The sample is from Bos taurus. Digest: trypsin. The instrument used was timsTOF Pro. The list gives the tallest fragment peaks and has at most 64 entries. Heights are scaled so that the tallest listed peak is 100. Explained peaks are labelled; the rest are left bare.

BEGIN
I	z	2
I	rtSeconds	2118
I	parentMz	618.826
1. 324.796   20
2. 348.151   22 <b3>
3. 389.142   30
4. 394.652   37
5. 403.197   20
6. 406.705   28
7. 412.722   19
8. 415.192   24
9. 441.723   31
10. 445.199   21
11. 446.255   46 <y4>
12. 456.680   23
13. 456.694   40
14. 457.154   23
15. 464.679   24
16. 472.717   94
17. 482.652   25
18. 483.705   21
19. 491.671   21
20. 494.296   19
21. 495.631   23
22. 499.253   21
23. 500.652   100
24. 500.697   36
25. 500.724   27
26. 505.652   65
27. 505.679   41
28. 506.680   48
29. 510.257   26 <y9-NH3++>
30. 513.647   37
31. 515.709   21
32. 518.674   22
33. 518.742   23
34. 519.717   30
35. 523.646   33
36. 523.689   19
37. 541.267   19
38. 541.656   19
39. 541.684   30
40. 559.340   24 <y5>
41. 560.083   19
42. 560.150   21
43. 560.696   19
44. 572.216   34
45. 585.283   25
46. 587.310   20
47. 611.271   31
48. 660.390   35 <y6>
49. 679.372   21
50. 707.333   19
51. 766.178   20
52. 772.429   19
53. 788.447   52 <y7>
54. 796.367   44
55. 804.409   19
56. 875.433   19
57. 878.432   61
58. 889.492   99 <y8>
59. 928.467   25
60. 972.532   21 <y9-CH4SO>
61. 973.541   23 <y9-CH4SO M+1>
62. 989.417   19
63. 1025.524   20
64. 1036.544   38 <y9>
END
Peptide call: SLM[Oxidation]TQTLEAVK
Estimated probability: 99%
Mods: oxidation on M3; Elemental formula: C52H93N13O19S; Intensity explained: 19%; Bonds covered: 6 of 10; Protein match: Small ribosomal subunit protein uS7m (MRPS7, Q3T040); Location: 109-119; Organism: Bos taurus; Precursor neutral mass: 1235.637 Da; Order not shown by the fragments: S1-L2, E8-K11